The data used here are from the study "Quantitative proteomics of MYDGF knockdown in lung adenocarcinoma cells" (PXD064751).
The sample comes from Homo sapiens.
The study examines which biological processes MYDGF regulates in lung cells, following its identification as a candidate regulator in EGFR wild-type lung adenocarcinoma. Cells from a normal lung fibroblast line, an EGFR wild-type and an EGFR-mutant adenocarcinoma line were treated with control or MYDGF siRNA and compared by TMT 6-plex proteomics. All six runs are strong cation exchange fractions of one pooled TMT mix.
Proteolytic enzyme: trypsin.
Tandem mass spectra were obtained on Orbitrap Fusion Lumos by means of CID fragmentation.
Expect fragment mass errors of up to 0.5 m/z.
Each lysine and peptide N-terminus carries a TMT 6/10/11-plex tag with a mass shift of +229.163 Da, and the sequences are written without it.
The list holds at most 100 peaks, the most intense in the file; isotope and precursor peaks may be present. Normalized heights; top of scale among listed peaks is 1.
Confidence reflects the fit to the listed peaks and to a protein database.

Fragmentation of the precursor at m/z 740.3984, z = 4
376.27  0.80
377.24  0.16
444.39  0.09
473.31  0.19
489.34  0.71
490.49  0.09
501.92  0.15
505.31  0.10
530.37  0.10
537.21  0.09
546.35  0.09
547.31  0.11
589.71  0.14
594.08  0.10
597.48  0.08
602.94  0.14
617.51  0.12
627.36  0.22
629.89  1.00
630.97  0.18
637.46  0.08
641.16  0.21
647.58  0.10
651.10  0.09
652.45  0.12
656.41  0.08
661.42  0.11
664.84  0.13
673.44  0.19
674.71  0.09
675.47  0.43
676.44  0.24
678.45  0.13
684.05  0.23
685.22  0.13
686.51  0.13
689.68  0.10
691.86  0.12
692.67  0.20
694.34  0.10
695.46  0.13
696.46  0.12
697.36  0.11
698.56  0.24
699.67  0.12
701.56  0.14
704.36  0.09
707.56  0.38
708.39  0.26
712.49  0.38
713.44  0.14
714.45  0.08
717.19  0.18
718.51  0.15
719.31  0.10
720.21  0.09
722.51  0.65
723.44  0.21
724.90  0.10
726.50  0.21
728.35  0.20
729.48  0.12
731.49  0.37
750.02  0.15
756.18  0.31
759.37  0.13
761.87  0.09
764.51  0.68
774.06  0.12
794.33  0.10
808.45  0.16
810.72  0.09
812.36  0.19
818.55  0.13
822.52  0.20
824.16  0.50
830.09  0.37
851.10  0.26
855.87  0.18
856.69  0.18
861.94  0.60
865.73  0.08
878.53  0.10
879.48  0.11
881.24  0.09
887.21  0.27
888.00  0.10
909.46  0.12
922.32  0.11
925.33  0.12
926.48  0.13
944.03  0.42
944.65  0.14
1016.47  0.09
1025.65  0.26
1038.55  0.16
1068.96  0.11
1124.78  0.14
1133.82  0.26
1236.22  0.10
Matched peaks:
m/z 376.27: y1
m/z 377.24: y1 13C
m/z 489.34: y2
m/z 490.49: y2 13C
m/z 530.37: b4
m/z 629.89: b11++
m/z 673.44: b12++
m/z 675.47: y3
m/z 676.44: y3 13C
m/z 707.56: y9++
m/z 759.37: b6
m/z 822.52: y4
m/z 830.09: b15++
m/z 851.10: y12++
m/z 909.46: y5
m/z 1025.65: b18++
Assignment: ATGATQQDANASSLLDIYSFWLK
Confidence: 0.99
Mods: only the fixed ones
Chemical formula: C128[13C]8H210N30[15N]2O41
Explained intensity: 28%
Backbone bonds with an ion: 11 of 22
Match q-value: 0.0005
Protein: Nucleolar and coiled-body phosphoprotein 1 (NOLC1, Q14978)
Protein's organism: Homo sapiens
Observed mass: 2957.564 Da
Residues whose order the peaks leave open: A1-A4, T5-Q6, Q7-A11, S13-L14, D16-Y18